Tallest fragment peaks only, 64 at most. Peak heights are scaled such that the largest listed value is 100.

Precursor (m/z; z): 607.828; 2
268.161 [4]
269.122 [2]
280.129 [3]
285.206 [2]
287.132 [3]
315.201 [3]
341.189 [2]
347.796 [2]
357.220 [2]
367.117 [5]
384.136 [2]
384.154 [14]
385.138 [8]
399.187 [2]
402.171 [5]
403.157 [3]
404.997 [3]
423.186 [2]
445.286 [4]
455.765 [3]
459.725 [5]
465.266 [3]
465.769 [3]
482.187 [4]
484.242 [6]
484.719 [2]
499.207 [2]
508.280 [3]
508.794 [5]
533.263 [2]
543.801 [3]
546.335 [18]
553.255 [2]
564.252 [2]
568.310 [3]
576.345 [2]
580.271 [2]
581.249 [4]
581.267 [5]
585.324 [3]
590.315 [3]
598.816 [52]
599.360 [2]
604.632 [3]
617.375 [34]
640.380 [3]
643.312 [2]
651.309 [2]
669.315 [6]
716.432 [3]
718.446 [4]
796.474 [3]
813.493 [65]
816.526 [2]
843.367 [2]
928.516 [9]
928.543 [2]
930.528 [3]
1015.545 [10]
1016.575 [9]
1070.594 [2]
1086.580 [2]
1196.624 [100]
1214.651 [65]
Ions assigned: 445.286 (y4); 546.335 (y5); 617.375 (y6); 716.432 (y7); 813.493 (y8); 928.516 (y9); 1015.545 (y10); 508.280 (y10 2+); 1086.580 (y11); 543.801 (y11 2+); 287.132 (b3); 499.207 (b5); 669.315 (b7); 357.220 (y3-NH3); 599.360 (y6-H2O); 796.474 (y8-NH3); 455.765 (y9-H2O 2+); 269.122 (b3-H2O); 384.154 (b4-H2O); 385.138 (b4-NH3); 482.187 (b5-NH3); 580.271 (b6-H2O); 581.249 (b6-NH3); 651.309 (b7-H2O); 598.816 (parent-H2O 2+); 399.187 (internal-SDPV)
What it could be:
- QASDPVATAAKR [99%]
Molecular formula: C50H87N17O18
Species: Caulobacter vibrioides

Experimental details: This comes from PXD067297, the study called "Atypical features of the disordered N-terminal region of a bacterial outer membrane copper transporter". In terms of species, the sample is from Caulobacter vibrioides NA1000. Proteins were cut into peptides with trypsin. The measurements were made on timsTOF Pro.